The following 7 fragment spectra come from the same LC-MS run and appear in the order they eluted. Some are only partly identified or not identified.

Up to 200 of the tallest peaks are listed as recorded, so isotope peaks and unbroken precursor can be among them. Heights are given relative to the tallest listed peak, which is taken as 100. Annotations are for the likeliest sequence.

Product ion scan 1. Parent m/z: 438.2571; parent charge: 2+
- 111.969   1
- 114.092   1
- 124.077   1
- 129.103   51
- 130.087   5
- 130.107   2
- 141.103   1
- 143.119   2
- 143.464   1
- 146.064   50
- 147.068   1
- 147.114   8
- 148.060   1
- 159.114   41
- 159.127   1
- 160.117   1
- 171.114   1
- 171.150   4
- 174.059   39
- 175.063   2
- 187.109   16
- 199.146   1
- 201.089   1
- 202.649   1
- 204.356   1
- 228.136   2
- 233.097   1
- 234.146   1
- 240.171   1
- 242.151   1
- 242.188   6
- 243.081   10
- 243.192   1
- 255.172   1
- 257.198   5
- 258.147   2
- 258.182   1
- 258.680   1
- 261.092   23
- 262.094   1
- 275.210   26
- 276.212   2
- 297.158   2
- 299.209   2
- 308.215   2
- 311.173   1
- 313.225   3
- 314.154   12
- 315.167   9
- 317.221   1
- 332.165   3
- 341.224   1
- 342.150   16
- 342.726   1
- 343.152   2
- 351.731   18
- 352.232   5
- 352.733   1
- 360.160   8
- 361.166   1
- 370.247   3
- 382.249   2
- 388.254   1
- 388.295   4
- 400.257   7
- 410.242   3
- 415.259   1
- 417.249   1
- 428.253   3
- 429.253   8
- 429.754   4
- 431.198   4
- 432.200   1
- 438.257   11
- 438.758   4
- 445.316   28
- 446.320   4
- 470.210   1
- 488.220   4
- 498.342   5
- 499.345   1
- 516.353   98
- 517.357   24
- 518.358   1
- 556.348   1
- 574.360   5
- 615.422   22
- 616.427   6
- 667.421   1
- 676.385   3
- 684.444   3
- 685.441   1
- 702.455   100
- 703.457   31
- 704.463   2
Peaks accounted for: 147.114 [y1 +K]; 275.210 [y2 +K]; 388.295 [y3 +L]; 445.316 [y4 +G]; 516.353 [y5 +A]; 258.680 [y5^2]; 615.422 [y6 +V]; 308.215 [y6^2]; 702.455 [y7 +S]; 351.731 [y7^2]; 174.059 [b1 +[Acetyl]-M]; 261.092 [b2 +S]; 360.160 [b3 +V]; 431.198 [b4 +A]; 488.220 [b5 +G]; 129.103 [y1-H2O]; 130.087 [y1-NH3]; 257.198 [y2-H2O]; 258.182 [y2-NH3]; 684.444 [y7-H2O]; 342.726 [y7-H2O^2]; 243.081 [b2-H2O]; 342.150 [b3-H2O]; 470.210 [b5-H2O]; 146.064 [a1]; 233.097 [a2]; 332.165 [a3]; 429.253 [parent-H2O^2]; 438.257 [parent^2]; 143.119 [int. VA-CO]; 159.114 [int. SV-CO]; 171.114 [int. VA]; 187.109 [int. SV]; 228.136 [int. VAG]; 242.151 [int. AGL]; 242.188 [int. LK]; 258.147 [int. SVA]; 299.209 [int. GLK]; 315.167 [int. SVAG]; 370.247 [int. AGLK]; 130.107 [y1-H2O isotope]; 147.068 [a1 isotope]; 160.117 [int. SV-CO isotope]; 175.063 [b1 isotope]; 243.192 [int. LK isotope]; 262.094 [b2 isotope]; 276.212 [y2 isotope]; 343.152 [b3-H2O isotope]; 352.232 [y7^2 isotope]; 352.733 [y7^2 2nd isotope]; 361.166 [b3 isotope]; 429.754 [parent-H2O^2 isotope]; 432.200 [b4 isotope]; 438.758 [parent^2 isotope]; 446.320 [y4 isotope]; 517.357 [y5 isotope]; 518.358 [y5 2nd isotope]; 616.427 [y6 isotope]; 685.441 [y7-H2O isotope]; 703.457 [y7 isotope]; 704.463 [y7 2nd isotope]
Proposed sequence: [Acetyl]-MSVAGLKK (almost certain, 99%)
Molecular formula: C38H70N10O11S
Mass error: +5.7 ppm
Stretches of unproven order: none

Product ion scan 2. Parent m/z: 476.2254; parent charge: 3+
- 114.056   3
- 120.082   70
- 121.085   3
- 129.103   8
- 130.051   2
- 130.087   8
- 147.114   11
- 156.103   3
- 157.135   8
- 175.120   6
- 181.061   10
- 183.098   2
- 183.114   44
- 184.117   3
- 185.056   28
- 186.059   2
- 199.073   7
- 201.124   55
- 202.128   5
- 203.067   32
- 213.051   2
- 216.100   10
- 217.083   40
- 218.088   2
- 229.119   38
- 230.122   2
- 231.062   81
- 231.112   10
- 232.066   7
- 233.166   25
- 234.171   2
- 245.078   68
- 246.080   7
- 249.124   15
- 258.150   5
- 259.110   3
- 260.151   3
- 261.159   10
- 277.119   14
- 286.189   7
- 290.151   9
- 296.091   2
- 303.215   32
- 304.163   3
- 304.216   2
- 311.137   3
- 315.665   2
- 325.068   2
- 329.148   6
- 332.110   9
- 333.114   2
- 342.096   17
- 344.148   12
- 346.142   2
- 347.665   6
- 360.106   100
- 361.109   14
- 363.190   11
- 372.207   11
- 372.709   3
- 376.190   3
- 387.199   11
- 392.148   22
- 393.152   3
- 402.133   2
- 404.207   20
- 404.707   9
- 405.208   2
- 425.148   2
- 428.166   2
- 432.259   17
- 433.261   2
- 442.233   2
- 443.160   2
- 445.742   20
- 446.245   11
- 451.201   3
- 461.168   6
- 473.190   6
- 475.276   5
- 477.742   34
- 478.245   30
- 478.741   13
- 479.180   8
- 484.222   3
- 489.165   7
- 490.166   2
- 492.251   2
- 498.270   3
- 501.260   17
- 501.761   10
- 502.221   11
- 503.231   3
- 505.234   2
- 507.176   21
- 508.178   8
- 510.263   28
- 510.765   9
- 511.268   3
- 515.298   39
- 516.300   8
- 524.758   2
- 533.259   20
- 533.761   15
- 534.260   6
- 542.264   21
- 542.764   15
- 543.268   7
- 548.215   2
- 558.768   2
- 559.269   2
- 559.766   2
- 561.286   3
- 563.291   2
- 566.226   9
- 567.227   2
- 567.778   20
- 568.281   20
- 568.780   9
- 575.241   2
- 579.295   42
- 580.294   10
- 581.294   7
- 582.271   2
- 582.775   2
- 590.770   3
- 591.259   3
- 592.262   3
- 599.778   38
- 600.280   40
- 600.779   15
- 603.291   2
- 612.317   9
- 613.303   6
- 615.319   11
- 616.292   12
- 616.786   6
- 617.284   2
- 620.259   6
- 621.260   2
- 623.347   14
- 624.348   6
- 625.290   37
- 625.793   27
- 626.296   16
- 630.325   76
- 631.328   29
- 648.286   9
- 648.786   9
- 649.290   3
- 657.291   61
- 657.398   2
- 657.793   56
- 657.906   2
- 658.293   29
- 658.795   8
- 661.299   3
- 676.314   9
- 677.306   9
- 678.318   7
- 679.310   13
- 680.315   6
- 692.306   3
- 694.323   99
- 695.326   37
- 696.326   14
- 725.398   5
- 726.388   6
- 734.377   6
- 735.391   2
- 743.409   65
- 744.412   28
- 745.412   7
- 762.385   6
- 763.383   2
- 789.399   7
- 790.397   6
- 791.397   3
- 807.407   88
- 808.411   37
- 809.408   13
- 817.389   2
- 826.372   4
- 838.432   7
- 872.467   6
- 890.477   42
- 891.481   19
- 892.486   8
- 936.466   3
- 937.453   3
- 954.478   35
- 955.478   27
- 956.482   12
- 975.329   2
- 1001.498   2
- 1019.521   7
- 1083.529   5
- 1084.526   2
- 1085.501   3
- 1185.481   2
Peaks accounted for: 147.114 [y1 +K]; 303.215 [y2 +R]; 432.259 [y3 +E]; 579.295 [y4 +M[Oxidation]]; 290.151 [y4^2]; 694.323 [y5 +D]; 347.665 [y5^2]; 807.407 [y6 +L]; 404.207 [y6^2]; 954.478 [y7 +F]; 1083.529 [y8 +E]; 542.264 [y8^2]; 599.778 [y9^2 +D]; 657.291 [y10^2 +D]; 229.119 [b2 +LD]; 344.148 [b3 +D]; 473.190 [b4 +E]; 620.259 [b5 +F]; 129.103 [y1-H2O]; 130.087 [y1-NH3]; 286.189 [y2-NH3]; 515.298 [y4-CH4SO]; 561.286 [y4-H2O]; 258.150 [y4-CH4SO^2]; 630.325 [y5-CH4SO]; 676.314 [y5-H2O]; 315.665 [y5-CH4SO^2]; 743.409 [y6-CH4SO]; 789.399 [y6-H2O]; 372.207 [y6-CH4SO^2]; 890.477 [y7-CH4SO]; 936.466 [y7-H2O]; 937.453 [y7-NH3]; 1019.521 [y8-CH4SO]; 510.263 [y8-CH4SO^2]; 533.259 [y8-H2O^2]; 567.778 [y9-CH4SO^2]; 590.770 [y9-H2O^2]; 591.259 [y9-NH3^2]; 625.290 [y10-CH4SO^2]; 648.286 [y10-H2O^2]; 201.124 [a2]; 592.262 [a5]; 342.096 [int. DDE-H2O]; 360.106 [int. DDE]; 376.190 [int. FLD]; 392.148 [int. DEF]; 505.234 [int. DEFL]; 507.176 [int. DDEF]; 548.215 [int. DM[Oxidation]ER]; 120.082 [immonium F]; 121.085 [immonium F isotope]; 202.128 [a2 isotope]; 230.122 [b2 isotope]; 304.216 [y2 isotope]; 361.109 [int. DDE isotope]; 372.709 [y6-CH4SO^2 isotope]; 393.152 [int. DEF isotope]; 404.707 [y6^2 isotope]; 405.208 [y6^2 2nd isotope]; 433.261 [y3 isotope]; 508.178 [int. DDEF isotope]; 510.765 [y8-CH4SO^2 isotope]; 511.268 [y8-CH4SO^2 2nd isotope]; 516.300 [y4-CH4SO isotope]; 533.761 [y8-H2O^2 isotope]; 534.260 [y8-H2O^2 2nd isotope]; 542.764 [y8^2 isotope]; 543.268 [y8^2 2nd isotope]; 568.281 [y9-CH4SO^2 isotope]; 568.780 [y9-CH4SO^2 2nd isotope]; 580.294 [y4 isotope]; 581.294 [y4 2nd isotope]; 600.280 [y9^2 isotope]; 600.779 [y9^2 2nd isotope]; 621.260 [b5 isotope]; 625.793 [y10-CH4SO^2 isotope]; 626.296 [y10-CH4SO^2 2nd isotope]; 631.328 [y5-CH4SO isotope]; 648.786 [y10-H2O^2 isotope]; 649.290 [y10-H2O^2 2nd isotope]; 657.793 [y10^2 isotope]; 658.293 [y10^2 2nd isotope]; 658.795 [y10^2 3rd isotope]; 695.326 [y5 isotope]; 696.326 [y5 2nd isotope]; 744.412 [y6-CH4SO isotope]; 745.412 [y6-CH4SO 2nd isotope]; 790.397 [y6-H2O isotope]; 791.397 [y6-H2O 2nd isotope]; 808.411 [y6 isotope]; 809.408 [y6 2nd isotope]; 891.481 [y7-CH4SO isotope]; 892.486 [y7-CH4SO 2nd isotope]; 955.478 [y7 isotope]; 956.482 [y7 2nd isotope]; 1084.526 [y8 isotope]
Proposed sequence: LDDEFLDM[Oxidation]ERK (almost certain, 99%)
Molecular formula: C60H95N15O23S
Mass error: +6.8 ppm
Stretches of unproven order: none

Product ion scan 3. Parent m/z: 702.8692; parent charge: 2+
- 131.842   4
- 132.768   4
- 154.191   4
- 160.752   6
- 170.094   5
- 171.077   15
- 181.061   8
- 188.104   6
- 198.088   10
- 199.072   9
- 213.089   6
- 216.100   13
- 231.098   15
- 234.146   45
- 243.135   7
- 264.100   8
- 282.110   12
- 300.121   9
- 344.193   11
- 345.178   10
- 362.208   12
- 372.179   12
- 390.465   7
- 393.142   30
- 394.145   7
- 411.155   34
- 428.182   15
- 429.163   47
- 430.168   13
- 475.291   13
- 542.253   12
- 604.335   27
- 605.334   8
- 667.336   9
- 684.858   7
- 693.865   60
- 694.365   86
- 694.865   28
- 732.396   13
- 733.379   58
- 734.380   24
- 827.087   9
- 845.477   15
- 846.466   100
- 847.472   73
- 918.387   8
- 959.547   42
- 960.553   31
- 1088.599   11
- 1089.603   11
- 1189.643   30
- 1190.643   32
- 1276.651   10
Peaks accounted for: 234.146 [y2 +SK]; 362.208 [y3 +Q]; 475.291 [y4 +L]; 604.335 [y5 +E]; 733.379 [y6 +Q[Deamidated]]; 846.466 [y7 +L]; 959.547 [y8 +I]; 1088.599 [y9 +E]; 1189.643 [y10 +T]; 216.100 [b2 +QS]; 344.193 [y3-H2O]; 345.178 [y3-NH3]; 198.088 [b2-H2O]; 199.072 [b2-NH3]; 300.121 [b3-NH3]; 428.182 [b4-H2O]; 429.163 [b4-NH3]; 542.253 [b5-NH3]; 188.104 [a2]; 693.865 [parent-H2O^2]; 694.365 [parent-NH3^2]; 213.089 [int. TE-H2O]; 231.098 [int. TE]; 243.135 [int. EI]; 372.179 [int. LQ[Deamidated]E]; 430.168 [b4-NH3 isotope]; 605.334 [y5 isotope]; 694.865 [parent-NH3^2 isotope]; 734.380 [y6 isotope]; 847.472 [y7 isotope]; 960.553 [y8 isotope]; 1089.603 [y9 isotope]; 1190.643 [y10 isotope]
Proposed sequence: QSTEILQ[Deamidated]ELQSK (almost certain, 99%)
Molecular formula: C59H101N15O24
Mass error: +6.7 ppm
Stretches of unproven order: Q1-S2, S11-K12

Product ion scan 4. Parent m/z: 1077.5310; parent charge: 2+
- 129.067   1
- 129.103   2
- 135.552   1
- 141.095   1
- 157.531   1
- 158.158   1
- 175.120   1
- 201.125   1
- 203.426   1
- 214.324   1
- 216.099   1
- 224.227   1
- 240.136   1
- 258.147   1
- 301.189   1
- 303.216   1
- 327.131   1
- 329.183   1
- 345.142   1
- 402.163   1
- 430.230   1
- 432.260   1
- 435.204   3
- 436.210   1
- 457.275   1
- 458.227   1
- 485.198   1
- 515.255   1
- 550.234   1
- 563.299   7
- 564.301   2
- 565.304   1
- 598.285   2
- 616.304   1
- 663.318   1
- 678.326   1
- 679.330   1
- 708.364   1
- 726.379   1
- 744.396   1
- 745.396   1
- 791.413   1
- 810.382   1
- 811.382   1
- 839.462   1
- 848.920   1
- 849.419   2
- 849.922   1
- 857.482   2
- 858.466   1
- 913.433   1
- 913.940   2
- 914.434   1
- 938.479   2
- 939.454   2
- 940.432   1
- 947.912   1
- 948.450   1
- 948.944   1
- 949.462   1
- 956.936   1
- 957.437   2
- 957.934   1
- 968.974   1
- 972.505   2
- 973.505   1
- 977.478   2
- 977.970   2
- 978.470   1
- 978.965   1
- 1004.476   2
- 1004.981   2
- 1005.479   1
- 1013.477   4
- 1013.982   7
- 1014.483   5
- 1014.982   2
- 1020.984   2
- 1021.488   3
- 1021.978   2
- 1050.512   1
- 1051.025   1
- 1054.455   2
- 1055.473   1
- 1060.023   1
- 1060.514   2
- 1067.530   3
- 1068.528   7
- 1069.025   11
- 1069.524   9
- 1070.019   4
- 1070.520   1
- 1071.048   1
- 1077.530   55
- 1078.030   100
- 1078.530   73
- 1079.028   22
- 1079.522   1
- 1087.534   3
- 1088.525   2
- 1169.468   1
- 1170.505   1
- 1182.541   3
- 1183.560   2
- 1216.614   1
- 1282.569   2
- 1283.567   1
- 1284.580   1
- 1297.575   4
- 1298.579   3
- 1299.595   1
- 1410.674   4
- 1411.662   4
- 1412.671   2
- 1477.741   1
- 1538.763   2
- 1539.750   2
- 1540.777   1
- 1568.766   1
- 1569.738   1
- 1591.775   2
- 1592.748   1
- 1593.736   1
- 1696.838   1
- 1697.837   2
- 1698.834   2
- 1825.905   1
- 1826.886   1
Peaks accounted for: 303.216 [y2 +RK]; 432.260 [y3 +E]; 563.299 [y4 +M]; 678.326 [y5 +D]; 791.413 [y6 +L]; 938.479 [y7 +F]; 1067.530 [y8 +E]; 1182.541 [y9 +D]; 1297.575 [y10 +D]; 1410.674 [y11 +L]; 1538.763 [y12 +K]; 1696.838 [y14 +GT]; 848.920 [y14^2]; 1825.905 [y15 +E]; 913.433 [y15^2]; 948.944 [y16^2 +A]; 977.478 [y17^2 +G]; 1020.984 [y18^2 +S]; 201.125 [b2 +IS]; 258.147 [b3 +G]; 329.183 [b4 +A]; 458.227 [b5 +E]; 515.255 [b6 +G]; 616.304 [b7 +T]; 744.396 [b8 +K]; 857.482 [b9 +L]; 972.505 [b10 +D]; 1087.534 [b11 +D]; 1591.775 [b15]; 1004.476 [b18^2 +MER]; 129.103 [y1-H2O]; 1050.512 [y8-NH3]; 940.432 [y16-NH3^2]; 968.974 [y17-NH3^2]; 240.136 [b3-H2O]; 598.285 [b7-H2O]; 726.379 [b8-H2O]; 839.462 [b9-H2O]; 301.189 [a4]; 430.230 [a5]; 1068.528 [parent-H2O^2]; 1069.025 [parent-NH3^2]; 1077.530 [parent^2]; 129.067 [int. GA]; 216.099 [int. SGA]; 345.142 [int. SGAE]; 564.301 [y4 isotope]; 565.304 [y4 2nd isotope]; 679.330 [y5 isotope]; 745.396 [b8 isotope]; 849.419 [y14^2 isotope]; 849.922 [y14^2 2nd isotope]; 913.940 [y15^2 isotope]; 914.434 [y15^2 2nd isotope]; 973.505 [b10 isotope]; 1004.981 [b18^2 isotope]; 1005.479 [b18^2 2nd isotope]; 1021.488 [y18^2 isotope]; 1069.524 [parent-NH3^2 isotope]; 1070.019 [parent-NH3^2 2nd isotope]; 1070.520 [parent-NH3^2 3rd isotope]; 1078.030 [parent^2 isotope]; 1078.530 [parent^2 2nd isotope]; 1079.028 [parent^2 3rd isotope]; 1298.579 [y10 isotope]; 1697.837 [y14 isotope]; 1698.834 [y14 2nd isotope]
Proposed sequence: ISGAEGTKLDDEFLDMERK (almost certain, 99%)
Molecular formula: C91H148N24O34S
Mass error: +7.6 ppm
Stretches of unproven order: none

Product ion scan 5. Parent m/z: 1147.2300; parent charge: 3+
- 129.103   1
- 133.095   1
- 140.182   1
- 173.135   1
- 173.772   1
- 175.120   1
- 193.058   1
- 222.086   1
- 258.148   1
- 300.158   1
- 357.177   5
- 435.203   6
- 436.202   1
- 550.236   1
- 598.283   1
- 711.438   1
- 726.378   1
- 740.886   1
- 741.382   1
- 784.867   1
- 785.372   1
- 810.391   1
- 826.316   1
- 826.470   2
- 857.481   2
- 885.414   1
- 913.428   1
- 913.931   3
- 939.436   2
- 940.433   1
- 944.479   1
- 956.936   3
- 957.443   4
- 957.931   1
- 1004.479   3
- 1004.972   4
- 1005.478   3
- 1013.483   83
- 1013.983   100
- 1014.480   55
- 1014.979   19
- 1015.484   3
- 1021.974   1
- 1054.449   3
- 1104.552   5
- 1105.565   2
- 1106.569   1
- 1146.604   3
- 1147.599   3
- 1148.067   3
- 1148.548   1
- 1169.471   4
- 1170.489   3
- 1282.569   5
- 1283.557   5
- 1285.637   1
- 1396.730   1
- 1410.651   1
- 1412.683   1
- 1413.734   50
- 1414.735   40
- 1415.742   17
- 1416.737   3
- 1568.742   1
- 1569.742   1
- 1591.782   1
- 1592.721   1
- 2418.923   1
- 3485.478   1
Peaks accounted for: 175.120 [y1 +R]; 435.203 [y3 +ME]; 550.236 [y4 +D]; 939.436 [y7 +EFL]; 1054.449 [y8 +D]; 1169.471 [y9 +D]; 1282.569 [y10 +L]; 1410.651 [y11 +K]; 1568.742 [y13 +GT]; 784.867 [y13^2]; 913.428 [y16^2 +GAE]; 956.936 [y17^2 +S]; 1013.483 [y18^2 +I]; 810.391 [b7]; 1004.479 [y18-H2O^2]; 1004.972 [y18-NH3^2]; 1396.730 [b12-H2O]; 258.148 [int. EK]; 785.372 [y13^2 isotope]; 940.433 [y7 isotope]; 957.443 [y17^2 isotope]; 1005.478 [y18-NH3^2 isotope]; 1013.983 [y18^2 isotope]; 1014.480 [y18^2 2nd isotope]; 1014.979 [y18^2 3rd isotope]; 1569.742 [y13 isotope]
Proposed sequence: [Gln->pyro-Glu]-QFHKASQLFSEKISGAEGTKLDDEFLDMER (highly likely, 90%)
Molecular formula: C151H231N39O51S
Mass error: +8.1 ppm
Stretches of unproven order: Q1-Q7, L8-K12, G15-E17, G18-T19, E24-L26, M28-E29

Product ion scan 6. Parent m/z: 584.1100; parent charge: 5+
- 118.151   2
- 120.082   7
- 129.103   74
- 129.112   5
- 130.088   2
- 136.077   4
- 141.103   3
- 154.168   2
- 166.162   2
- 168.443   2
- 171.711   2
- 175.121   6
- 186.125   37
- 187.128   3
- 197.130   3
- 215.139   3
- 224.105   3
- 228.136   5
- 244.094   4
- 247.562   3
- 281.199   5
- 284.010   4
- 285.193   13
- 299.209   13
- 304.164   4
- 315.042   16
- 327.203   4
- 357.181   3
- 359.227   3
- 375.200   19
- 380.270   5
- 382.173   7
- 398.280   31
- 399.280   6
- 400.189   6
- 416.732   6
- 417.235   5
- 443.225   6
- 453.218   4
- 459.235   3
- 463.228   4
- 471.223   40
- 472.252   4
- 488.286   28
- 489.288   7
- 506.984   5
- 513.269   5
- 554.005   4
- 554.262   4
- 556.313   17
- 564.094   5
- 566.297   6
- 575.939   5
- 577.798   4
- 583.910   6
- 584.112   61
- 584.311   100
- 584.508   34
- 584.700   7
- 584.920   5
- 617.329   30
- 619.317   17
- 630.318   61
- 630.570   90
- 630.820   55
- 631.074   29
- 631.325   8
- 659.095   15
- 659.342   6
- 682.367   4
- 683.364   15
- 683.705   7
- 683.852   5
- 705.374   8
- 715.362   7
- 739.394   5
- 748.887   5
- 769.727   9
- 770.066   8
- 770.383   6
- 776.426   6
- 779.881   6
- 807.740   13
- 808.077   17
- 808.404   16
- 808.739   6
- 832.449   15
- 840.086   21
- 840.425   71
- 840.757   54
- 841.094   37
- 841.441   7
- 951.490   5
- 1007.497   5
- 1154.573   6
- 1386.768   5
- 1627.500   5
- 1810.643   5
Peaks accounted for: 175.121 [y1 +R]; 304.164 [y2 +E]; 375.200 [y3 +A]; 488.286 [y4 +L]; 617.329 [y5 +E]; 832.449 [y7 +SK]; 416.732 [y7^2]; 619.317 [y10^2 +FEE]; 683.364 [y11^2 +K]; 769.727 [y19^3]; 840.425 [y21^3 +PD]; 285.193 [b3 +VGK]; 398.280 [b4 +I]; 739.394 [b7 +PDE]; 472.252 [y8-H2O^2]; 380.270 [b4-H2O]; 129.103 [a2]; 584.112 [parent^5]; 299.209 [int. GKI]; 120.082 [immonium F]; 399.280 [b4 isotope]; 417.235 [y7^2 isotope]; 489.288 [y4 isotope]; 584.311 [parent^5 isotope]; 584.508 [parent^5 2nd isotope]; 770.066 [y19^3 isotope]; 840.757 [y21^3 isotope]; 841.094 [y21^3 2nd isotope]
Proposed sequence: VGKIPDEEVRQ[Deamidated]AVEKFEESKELAER (about even, 60%) or VGKIPDEEVRQAVEKFEESKELAER via the M+1 peak (about even, 40%)
A deamidated peptide is hard to tell from a heavier isotope of the unmodified one.

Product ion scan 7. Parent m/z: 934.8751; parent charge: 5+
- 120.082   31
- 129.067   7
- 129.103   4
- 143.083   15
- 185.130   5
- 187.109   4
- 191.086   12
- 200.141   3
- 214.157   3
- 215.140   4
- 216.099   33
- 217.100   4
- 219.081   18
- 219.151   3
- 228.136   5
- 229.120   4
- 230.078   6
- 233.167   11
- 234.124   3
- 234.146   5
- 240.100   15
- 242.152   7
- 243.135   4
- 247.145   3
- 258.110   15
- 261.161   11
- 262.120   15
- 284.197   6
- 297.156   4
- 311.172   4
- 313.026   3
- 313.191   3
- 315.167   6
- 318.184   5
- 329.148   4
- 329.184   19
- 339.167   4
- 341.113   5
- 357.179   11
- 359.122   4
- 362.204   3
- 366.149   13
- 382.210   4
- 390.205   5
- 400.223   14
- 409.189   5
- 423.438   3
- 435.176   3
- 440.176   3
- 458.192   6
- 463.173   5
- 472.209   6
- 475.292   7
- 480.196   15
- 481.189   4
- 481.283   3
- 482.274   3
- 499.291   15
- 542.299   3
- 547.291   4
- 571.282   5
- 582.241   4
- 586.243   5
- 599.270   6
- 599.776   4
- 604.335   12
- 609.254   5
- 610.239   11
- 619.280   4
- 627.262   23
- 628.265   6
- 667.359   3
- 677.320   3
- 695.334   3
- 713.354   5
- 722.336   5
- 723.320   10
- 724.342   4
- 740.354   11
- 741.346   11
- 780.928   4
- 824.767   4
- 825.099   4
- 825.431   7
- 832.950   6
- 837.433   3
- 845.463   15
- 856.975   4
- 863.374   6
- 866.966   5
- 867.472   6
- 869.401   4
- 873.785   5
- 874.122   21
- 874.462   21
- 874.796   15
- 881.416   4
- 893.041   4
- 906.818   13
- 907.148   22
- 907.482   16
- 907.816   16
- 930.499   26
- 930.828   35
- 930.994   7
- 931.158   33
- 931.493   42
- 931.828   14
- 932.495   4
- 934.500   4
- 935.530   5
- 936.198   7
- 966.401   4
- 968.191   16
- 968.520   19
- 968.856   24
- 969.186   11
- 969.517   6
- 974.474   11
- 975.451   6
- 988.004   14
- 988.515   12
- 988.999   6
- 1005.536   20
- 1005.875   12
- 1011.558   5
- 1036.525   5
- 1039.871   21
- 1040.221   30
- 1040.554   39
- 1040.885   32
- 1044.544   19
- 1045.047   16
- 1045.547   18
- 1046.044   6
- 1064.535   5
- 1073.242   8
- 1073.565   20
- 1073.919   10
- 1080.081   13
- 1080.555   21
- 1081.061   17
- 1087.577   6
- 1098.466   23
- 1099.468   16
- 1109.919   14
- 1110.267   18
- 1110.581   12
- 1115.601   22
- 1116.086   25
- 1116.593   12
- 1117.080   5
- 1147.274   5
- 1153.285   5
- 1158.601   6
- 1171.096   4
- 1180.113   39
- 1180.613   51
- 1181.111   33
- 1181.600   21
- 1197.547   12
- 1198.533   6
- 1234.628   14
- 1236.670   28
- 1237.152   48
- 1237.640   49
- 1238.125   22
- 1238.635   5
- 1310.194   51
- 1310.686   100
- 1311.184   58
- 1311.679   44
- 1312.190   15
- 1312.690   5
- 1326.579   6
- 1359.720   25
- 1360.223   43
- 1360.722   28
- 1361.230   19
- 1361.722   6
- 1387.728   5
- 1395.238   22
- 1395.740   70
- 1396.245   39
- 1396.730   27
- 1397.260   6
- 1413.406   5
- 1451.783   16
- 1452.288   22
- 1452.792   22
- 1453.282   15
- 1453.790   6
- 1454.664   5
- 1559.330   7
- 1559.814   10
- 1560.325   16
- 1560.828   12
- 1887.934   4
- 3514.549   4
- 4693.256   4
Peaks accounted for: 234.146 [y2 +SK]; 362.204 [y3 +Q]; 475.292 [y4 +L]; 604.335 [y5 +E]; 930.499 [y15^2]; 988.004 [y16^2 +D]; 1044.544 [y17^2 +L]; 1080.081 [y18^2 +A]; 1180.113 [y20^2 +EA]; 1236.670 [y21^2 +I]; 824.767 [y21^3]; 1310.194 [y22^2 +F]; 873.785 [y22^3]; 1359.720 [y23^2 +V]; 906.818 [y23^3]; 1395.238 [y24^2 +A]; 1451.783 [y25^2 +L]; 968.191 [y25^3]; 1559.330 [y27^2 +SQ]; 1039.871 [y27^3]; 1115.601 [y29^3 +QV]; 1158.601 [y30^3 +E]; 219.081 [b2 +SM]; 366.149 [b3 +F]; 480.196 [b4 +N]; 627.262 [b5 +F]; 740.354 [b6 +L]; 869.401 [b7 +E]; 1098.466 [b9 +ND]; 1197.547 [b10 +V]; 1326.579 [b11 +E]; 1454.664 [b12 +Q]; 129.103 [y1-H2O]; 1171.096 [y20-H2O^2]; 463.173 [b4-NH3]; 609.254 [b5-H2O]; 610.239 [b5-NH3]; 722.336 [b6-H2O]; 723.320 [b6-NH3]; 966.401 [b8-NH3]; 191.086 [a2]; 599.270 [a5]; 284.197 [int. LAV]; 297.156 [int. QVS-H2O]; 311.172 [int. SQL-H2O]; 313.191 [int. QLA]; 315.167 [int. QVS]; 318.184 [int. AVF]; 329.148 [int. NDV]; 329.184 [int. SQL]; 339.167 [int. LEN-H2O]; 341.113 [int. END-H2O]; 357.179 [int. LEN]; 359.122 [int. END]; 390.205 [int. FLE]; 400.223 [int. SQLA]; 409.189 [int. FNF]; 458.192 [int. ENDV]; 472.209 [int. LEND]; 120.082 [immonium F]; 628.265 [b5 isotope]; 825.099 [y21^3 isotope]; 825.431 [y21^3 2nd isotope]; 907.148 [y23^3 isotope]; 907.482 [y23^3 2nd isotope]; 907.816 [y23^3 3rd isotope]; 930.994 [y15^2 isotope]; 968.520 [y25^3 isotope]; 968.856 [y25^3 2nd isotope]; 969.186 [y25^3 3rd isotope]; 1045.047 [y17^2 isotope]; 1045.547 [y17^2 2nd isotope]; 1046.044 [y17^2 3rd isotope]; 1099.468 [b9 isotope]; 1180.613 [y20^2 isotope]; 1181.111 [y20^2 2nd isotope]; 1310.686 [y22^2 isotope]; 1311.184 [y22^2 2nd isotope]; 1311.679 [y22^2 3rd isotope]; 1360.223 [y23^2 isotope]; 1360.722 [y23^2 2nd isotope]; 1361.230 [y23^2 3rd isotope]; 1395.740 [y24^2 isotope]; 1396.245 [y24^2 2nd isotope]; 1452.288 [y25^2 isotope]; 1452.792 [y25^2 2nd isotope]; 1453.282 [y25^2 3rd isotope]
Proposed sequence: SMFNFLENDVEQVSQLAVFIEAALDYHRQSTEILQELQSK (almost certain, 99%)
Molecular formula: C207H321N53O68S
Mass error: +8.1 ppm
Stretches of unproven order: S1-M2, N8-D9, S14-Q15, E21-A22, Y26-Q35, S39-K40

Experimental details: Derived from Homo sapiens. The digestion used trypsin. Note that fragmentation was by HCD.